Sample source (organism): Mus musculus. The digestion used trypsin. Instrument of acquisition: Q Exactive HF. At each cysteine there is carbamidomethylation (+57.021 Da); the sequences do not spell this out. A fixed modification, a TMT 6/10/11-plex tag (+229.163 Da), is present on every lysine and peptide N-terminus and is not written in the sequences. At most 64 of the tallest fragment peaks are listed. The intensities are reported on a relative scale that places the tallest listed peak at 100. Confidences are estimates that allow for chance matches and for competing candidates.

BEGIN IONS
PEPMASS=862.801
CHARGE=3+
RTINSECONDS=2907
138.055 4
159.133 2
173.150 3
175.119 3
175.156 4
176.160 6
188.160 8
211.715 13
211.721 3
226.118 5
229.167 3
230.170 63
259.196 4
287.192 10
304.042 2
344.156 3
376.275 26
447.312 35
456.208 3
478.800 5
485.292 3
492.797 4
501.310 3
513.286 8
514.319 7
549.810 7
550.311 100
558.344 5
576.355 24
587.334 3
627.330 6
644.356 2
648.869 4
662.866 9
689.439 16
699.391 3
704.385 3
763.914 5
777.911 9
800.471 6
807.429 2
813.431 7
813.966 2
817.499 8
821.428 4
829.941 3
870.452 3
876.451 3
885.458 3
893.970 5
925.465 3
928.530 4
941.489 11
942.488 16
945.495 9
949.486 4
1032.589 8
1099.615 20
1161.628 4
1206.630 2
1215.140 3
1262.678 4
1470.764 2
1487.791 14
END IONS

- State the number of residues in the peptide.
  Length: 17 residues.

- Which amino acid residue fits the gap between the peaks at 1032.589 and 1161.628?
  The spacing comes out at 129.039. That corresponds to glutamate (E), residue mass 129.043.

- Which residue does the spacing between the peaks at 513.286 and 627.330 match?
  The observed gap, 114.044, agrees with the residue mass of asparagine (N), 114.043.

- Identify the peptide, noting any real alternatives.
  GPENKDPQTESQQLEAK, confident, 99%

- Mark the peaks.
  226.118 is int PQ; 230.170 is tag ion; 259.196 is a1; 287.192 is b1; 344.156 is int SQQ; 376.275 is y1; 447.312 is y2; 456.208 is int PQTE; 485.292 is a3; 492.797 is b5^2+; 513.286 is b3; 550.311 is b6^2+; 558.344 is y3-H2O; 576.355 is y3; 587.334 is int NKD; 627.330 is b4; 662.866 is b8^2+; 689.439 is y4; 704.385 is b9-H2O^2+; 777.911 is b10^2+; 800.471 is y5-NH3; 813.431 is int PENKD; 817.499 is y5; 821.428 is b11^2+; 876.451 is b12-H2O^2+; 885.458 is b12^2+; 928.530 is y6-NH3; 949.486 is b13^2+; 1032.589 is y7; 1099.615 is b6; 1161.628 is y8; 1262.678 is y9; 1470.764 is y11-NH3; 1487.791 is y11

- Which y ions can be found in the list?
  y1, y2, y3, y4, y5, y7, y8, y9 and y11.